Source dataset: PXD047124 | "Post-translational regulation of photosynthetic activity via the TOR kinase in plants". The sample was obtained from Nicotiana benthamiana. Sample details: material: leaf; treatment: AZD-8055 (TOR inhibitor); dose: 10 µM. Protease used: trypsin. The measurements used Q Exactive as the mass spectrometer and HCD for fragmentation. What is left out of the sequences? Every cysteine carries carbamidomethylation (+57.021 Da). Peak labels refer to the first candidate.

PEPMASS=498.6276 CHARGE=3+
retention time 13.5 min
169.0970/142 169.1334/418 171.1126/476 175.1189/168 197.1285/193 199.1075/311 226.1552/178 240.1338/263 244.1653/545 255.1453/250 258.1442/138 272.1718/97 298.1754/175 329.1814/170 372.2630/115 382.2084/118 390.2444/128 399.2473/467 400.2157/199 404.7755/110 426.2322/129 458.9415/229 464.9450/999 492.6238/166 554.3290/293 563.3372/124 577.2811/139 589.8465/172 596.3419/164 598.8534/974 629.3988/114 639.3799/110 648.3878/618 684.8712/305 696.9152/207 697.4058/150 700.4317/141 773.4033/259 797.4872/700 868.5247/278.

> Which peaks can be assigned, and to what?
- y2 +PK, 244.1653
- y3 +K, 372.2630
- y5 +EK, 629.3988
- y6 +A, 700.4317
- y7 +P, 797.4872
- y7++, 399.2473
- y8 +A, 868.5247
- y10++ +EK, 563.3372
- y11++ +A, 598.8534
- y12++ +V, 648.3878
- y13++ +P, 696.9152
- y13+++, 464.9450
- b2 +TP, 199.1075
- b3 +V, 298.1754
- y2-H2O, 226.1552
- y7-H2O++, 390.2444
- y10-H2O++, 554.3290
- y11-H2O++, 589.8465
- y12-H2O++, 639.3799
- a2, 171.1126
- p-H2O+++, 492.6238
- int. AP, 169.0970
- int. PV-CO, 169.1334
- int. PV, 197.1285
- int. APA, 240.1338
- int. EK, 258.1442
- int. AEK, 329.1814
- int. AEKA, 400.2157
- int. EKAP, 426.2322
- int. PVAEKA, 596.3419

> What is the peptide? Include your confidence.
1. TPVAEKAPAEKKPK | 99%